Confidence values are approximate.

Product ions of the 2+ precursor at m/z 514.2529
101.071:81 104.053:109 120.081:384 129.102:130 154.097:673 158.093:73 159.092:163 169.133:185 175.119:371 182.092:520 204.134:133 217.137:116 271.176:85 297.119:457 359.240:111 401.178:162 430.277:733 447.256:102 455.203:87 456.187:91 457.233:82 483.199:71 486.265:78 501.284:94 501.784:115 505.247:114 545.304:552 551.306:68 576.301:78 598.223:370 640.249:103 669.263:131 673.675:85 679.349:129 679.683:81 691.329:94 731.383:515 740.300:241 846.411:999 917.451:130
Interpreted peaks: -
Possible identities: unassigned

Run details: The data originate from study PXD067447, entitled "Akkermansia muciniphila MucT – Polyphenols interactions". Sample from Akkermansia muciniphila ATCC BAA-835. The sample: strain: MucT (ATCC BAA-835); material: cells; medium: basal medium; treatment: vehicle control; time: 21 h. Proteins were proteolysed with trypsin. The instrument was Orbitrap Exploris 480, and the fragmentation method was HCD.